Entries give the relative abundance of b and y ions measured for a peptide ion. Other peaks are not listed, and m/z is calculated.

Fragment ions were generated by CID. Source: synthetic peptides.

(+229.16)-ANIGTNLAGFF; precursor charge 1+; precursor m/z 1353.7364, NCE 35
415.250: 12.0 "b(2)"
528.334: 20.0 "b(3)"
585.356: 12.0 "b(4)"
668.340: 3.0 "y(6)"
686.403: 15.0 "b(5)"
800.446: 72.0 "b(6)"
913.530: 86.0 "b(7)"
939.493: 5.0 "y(9)"
984.568: 100.0 "b(8)"
1041.589: 68.0 "b(9)"
1053.536: 2.0 "y(10)"
1188.657: 84.0 "b(10)"

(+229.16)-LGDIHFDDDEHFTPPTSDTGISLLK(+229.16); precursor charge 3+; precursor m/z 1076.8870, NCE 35
343.254: 2.0 "b(1)"
376.276: 11.0 "y(1)"
400.276: 1.0 "b(2)"
456.761: 2.0 "b(6)^2"
489.360: 8.0 "y(2)"
514.274: 2.0 "b(7)^2"
515.303: 30.0 "b(3)"
571.788: 2.0 "b(8)^2"
581.848: 1.0 "y(9)^2"
602.444: 6.0 "y(3)"
628.387: 6.0 "b(4)"
629.301: 10.0 "b(9)^2"
632.372: 1.0 "y(10)^2"
680.898: 4.0 "y(11)^2"
689.476: 19.0 "y(4)"
693.822: 11.0 "b(10)^2"
729.424: 83.0 "y(12)^2"
762.352: 55.0 "b(11)^2"
765.446: 10.0 "b(5)"
779.948: 5.0 "y(13)^2"
802.560: 5.0 "y(5)"
835.886: 27.0 "b(12)^2"
853.482: 2.0 "y(14)^2"
859.581: 10.0 "y(6)"
886.410: 44.0 "b(13)^2"
912.514: 13.0 "b(6)"
922.012: 4.0 "y(15)^2"
934.936: 10.0 "b(14)^2"
960.629: 26.0 "y(7)"
983.463: 3.0 "b(15)^2"
986.533: 10.0 "y(16)^2"
1027.541: 23.0 "b(7)"
1033.986: 9.0 "b(16)^2"
1044.047: 11.0 "y(17)^2"
1101.560: 5.0 "y(18)^2"
1135.016: 13.0 "b(18)^2"
1142.568: 14.0 "b(8)"
1159.073: 2.0 "y(19)^2"
1162.688: 10.0 "y(9)"
1185.540: 2.0 "b(19)^2"
1214.051: 4.0 "b(20)^2"
1232.608: 3.0 "y(20)^2"
1257.595: 35.0 "b(9)"
1263.736: 6.0 "y(10)"
1270.593: 8.0 "b(21)^2"
1301.137: 3.0 "y(21)^2"
1314.109: 1.0 "b(22)^2"
1357.679: 19.0 "y(22)^2"
1360.788: 17.0 "y(11)"
1370.651: 4.0 "b(23)^2"
1386.637: 18.0 "b(10)"
1427.193: 4.0 "b(24)^2"
1443.703: 3.0 "y(24)^2"
1457.841: 100.0 "y(12)"
1523.696: 5.0 "b(11)"
1558.889: 20.0 "y(13)"
1670.765: 6.0 "b(12)"
1705.957: 6.0 "y(14)"
1771.812: 12.0 "b(13)"

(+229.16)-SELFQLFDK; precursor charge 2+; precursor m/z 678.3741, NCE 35
262.140: 12.0 "y(2)"
317.202: 3.0 "b(1)"
399.213: 1.0 "y(6)^2"
409.208: 18.0 "y(3)"
446.245: 11.0 "b(2)"
520.277: 2.0 "y(8)^2"
522.292: 12.0 "y(4)"
559.329: 22.0 "b(3)"
650.351: 100.0 "y(5)"
706.397: 18.0 "b(4)"
797.419: 3.0 "y(6)"
834.456: 44.0 "b(5)"
910.503: 4.0 "y(7)"
947.540: 37.0 "b(6)"
1039.546: 1.0 "y(8)"
1094.608: 20.0 "b(7)"
1209.635: 23.0 "b(8)"

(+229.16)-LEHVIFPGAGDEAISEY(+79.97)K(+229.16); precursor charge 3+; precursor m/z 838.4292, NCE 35
310.156: 1.0 "y(2)^2"
343.254: 6.0 "b(1)"
354.716: 4.0 "b(4)^2"
376.276: 27.0 "y(1)"
411.258: 3.0 "b(5)^2"
418.194: 2.0 "y(4)^2"
472.297: 3.0 "b(2)"
474.736: 5.0 "y(5)^2"
484.792: 7.0 "b(6)^2"
510.254: 3.0 "y(6)^2"
533.318: 3.0 "b(7)^2"
561.829: 6.0 "b(8)^2"
574.776: 4.0 "y(7)^2"
597.348: 6.0 "b(9)^2"
609.356: 8.0 "b(3)"
619.305: 30.0 "y(2)"
625.858: 5.0 "b(10)^2"
632.289: 2.0 "y(8)^2"
660.800: 4.0 "y(9)^2"
683.372: 54.0 "b(11)^2"
696.318: 6.0 "y(10)^2"
708.424: 15.0 "b(4)"
724.829: 5.0 "y(11)^2"
748.348: 26.0 "y(3)"
773.355: 68.0 "y(12)^2"
783.412: 100.0 "b(13)^2"
821.508: 56.0 "b(5)"
846.890: 6.0 "y(13)^2"
883.470: 16.0 "b(15)^2"
903.432: 4.0 "y(14)^2"
947.991: 12.0 "b(16)^2"
948.464: 26.0 "y(5)"
952.966: 2.0 "y(15)^2"
968.577: 55.0 "b(6)"
1019.501: 10.0 "y(6)"
1021.495: 4.0 "y(16)^2"
1065.629: 2.0 "b(7)"
1069.506: 18.0 "b(17)^2"
1086.017: 2.0 "y(17)^2"
1122.651: 2.0 "b(8)"
1148.544: 6.0 "y(7)"
1193.688: 3.0 "b(9)"
1250.709: 2.0 "b(10)"
1263.571: 3.0 "y(8)"
1320.592: 6.0 "y(9)"
1365.736: 3.0 "b(11)"
1448.651: 2.0 "y(11)"
1494.779: 3.0 "b(12)"
1545.703: 3.0 "y(12)"
1678.900: 2.0 "b(14)"

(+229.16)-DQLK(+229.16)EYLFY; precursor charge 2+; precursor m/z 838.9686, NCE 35
329.150: 1.0 "y(2)"
345.197: 29.0 "b(1)"
472.302: 6.0 "b(4)^2"
473.256: 5.0 "b(2)"
536.824: 33.0 "b(5)^2"
586.340: 3.0 "b(3)"
605.297: 6.0 "y(4)"
618.355: 71.0 "b(6)^2"
666.874: 1.0 "y(8)^2"
674.897: 79.0 "b(7)^2"
734.340: 18.0 "y(5)"
748.432: 100.0 "b(8)^2"
943.598: 2.0 "b(4)"
1072.640: 3.0 "b(5)"
1091.597: 5.0 "y(6)"
1204.682: 3.0 "y(7)"
1235.704: 2.0 "b(6)"
1332.740: 26.0 "y(8)"
1348.788: 3.0 "b(7)"

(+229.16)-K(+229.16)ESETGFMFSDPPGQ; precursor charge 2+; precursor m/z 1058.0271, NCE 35
398.203: 27.0 "y(4)"
587.428: 2.0 "b(1)"
619.345: 2.0 "b(7)^2"
684.865: 5.0 "b(8)^2"
716.471: 2.0 "b(2)"
758.400: 2.0 "b(9)^2"
801.916: 2.0 "b(10)^2"
859.429: 100.0 "b(11)^2"
878.371: 2.0 "y(8)"
907.955: 5.0 "b(12)^2"
932.545: 2.0 "b(4)"
956.482: 2.0 "b(13)^2"
984.992: 18.0 "b(14)^2"
1025.440: 2.0 "y(9)"
1033.593: 2.0 "b(5)"
1237.683: 3.0 "b(7)"
1368.723: 3.0 "b(8)"
1515.792: 4.0 "b(9)"
1602.824: 3.0 "b(10)"
1717.851: 54.0 "b(11)"